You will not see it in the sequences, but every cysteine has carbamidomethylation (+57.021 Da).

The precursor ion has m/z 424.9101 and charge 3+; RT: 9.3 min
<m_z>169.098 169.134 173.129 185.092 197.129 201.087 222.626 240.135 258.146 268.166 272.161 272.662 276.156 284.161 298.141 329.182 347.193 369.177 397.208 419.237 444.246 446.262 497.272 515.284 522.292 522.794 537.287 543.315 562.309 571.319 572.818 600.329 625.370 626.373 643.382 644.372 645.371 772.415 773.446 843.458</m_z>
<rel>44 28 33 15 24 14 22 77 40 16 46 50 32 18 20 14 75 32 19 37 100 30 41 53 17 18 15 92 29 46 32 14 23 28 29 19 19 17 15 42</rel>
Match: KTTVAEKAPAEK
Probability correct: 99%
Modified residues: none
Precursor error: -0.0 ppm
Matched intensity: 62%
Bond coverage: 9 of 11
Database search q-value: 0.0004
Protein: Histone H2B (LOC104209940, A0A1U7UW69)
Observed mass: 1271.708 Da
Marked peaks:
m/z 169.098: internal AP
m/z 201.087: internal AE
m/z 222.626: y4^2
m/z 240.135: internal APA
m/z 258.146: y5^2
m/z 272.161: internal TVA
m/z 276.156: y2
m/z 298.141: internal PAE
m/z 329.182: y3-H2O
m/z 347.193: y3
m/z 369.177: internal APAE
m/z 419.237: parent-NH3^3
m/z 444.246: y4
m/z 497.272: y5-H2O
m/z 515.284: y5
m/z 522.292: y10^2
m/z 522.794: y10^2 M+1
m/z 572.818: y11^2
m/z 625.370: y6-H2O
m/z 643.382: y6
m/z 772.415: y7
m/z 843.458: y8

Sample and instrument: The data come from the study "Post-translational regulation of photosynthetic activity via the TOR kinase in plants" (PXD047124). Species: Nicotiana benthamiana. The sample: material: leaf; treatment: AZD-8055 (TOR inhibitor); dose: 10 µM. Protease for the digest: trypsin. The instrument was Q Exactive, and the fragmentation method was HCD.